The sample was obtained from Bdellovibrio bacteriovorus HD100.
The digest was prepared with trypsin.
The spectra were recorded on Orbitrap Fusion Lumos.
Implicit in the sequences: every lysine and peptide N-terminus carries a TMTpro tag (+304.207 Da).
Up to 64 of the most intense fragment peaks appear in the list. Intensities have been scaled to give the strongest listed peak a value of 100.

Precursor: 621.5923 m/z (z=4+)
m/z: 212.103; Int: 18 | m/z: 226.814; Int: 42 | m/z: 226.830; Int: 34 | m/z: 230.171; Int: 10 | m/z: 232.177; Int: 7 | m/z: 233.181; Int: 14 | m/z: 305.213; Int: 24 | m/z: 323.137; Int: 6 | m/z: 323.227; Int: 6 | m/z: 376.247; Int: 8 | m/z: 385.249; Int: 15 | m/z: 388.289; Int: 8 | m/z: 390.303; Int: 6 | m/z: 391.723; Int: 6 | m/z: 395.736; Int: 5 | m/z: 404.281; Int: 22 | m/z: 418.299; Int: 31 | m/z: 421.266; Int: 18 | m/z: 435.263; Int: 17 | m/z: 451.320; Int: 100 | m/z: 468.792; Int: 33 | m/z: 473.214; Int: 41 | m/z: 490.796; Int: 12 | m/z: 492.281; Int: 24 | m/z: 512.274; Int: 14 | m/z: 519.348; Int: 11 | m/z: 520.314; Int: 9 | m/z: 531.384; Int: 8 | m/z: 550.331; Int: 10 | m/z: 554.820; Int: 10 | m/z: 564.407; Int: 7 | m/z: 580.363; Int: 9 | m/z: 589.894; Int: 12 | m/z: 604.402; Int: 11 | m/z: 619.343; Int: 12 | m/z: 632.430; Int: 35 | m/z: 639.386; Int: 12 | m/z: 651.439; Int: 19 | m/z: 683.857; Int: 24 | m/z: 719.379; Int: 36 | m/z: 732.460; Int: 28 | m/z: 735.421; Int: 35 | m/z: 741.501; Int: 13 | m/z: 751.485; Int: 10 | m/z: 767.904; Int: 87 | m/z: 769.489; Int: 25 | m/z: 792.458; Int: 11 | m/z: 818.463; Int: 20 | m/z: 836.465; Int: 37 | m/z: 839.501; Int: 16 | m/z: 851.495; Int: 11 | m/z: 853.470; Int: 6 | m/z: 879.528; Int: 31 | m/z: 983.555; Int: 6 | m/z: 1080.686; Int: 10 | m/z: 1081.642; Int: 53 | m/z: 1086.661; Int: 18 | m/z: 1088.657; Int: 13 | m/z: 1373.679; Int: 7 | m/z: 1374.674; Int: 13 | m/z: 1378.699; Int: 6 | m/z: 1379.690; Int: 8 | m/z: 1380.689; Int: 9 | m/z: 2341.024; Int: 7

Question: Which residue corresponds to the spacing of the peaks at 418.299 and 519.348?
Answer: gap=101.049; residue=threonine (T); residue mass=101.048

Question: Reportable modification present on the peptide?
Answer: No, nothing to report.

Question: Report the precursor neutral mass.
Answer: It comes to 2482.340 Da, via (m/z − 1.00728) × 4.

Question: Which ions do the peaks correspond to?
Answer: [(451.320, "y1"), (767.904, "y11^2+"), (836.465, "b5"), (719.379, "y10^2+"), (735.421, "b4"), (468.792, "y5^2+"), (418.299, "b1"), (683.857, "y9^2+"), (305.213, "cleaved tag"), (818.463, "b5-H2O"), (512.274, "y11^3+"), (619.343, "y8^2+"), (519.348, "b2"), (554.820, "y7^2+"), (580.363, "y2"), (390.303, "a1")]

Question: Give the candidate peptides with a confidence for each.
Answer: LTTDTLPAEEGDLRSEK, 0.99
Apparently also in the isolation window: LVSAGHNPMSIK (3+), giving y2 564.407, b3 604.402, y3 651.439, b5 732.460, y5 879.528, b7 983.555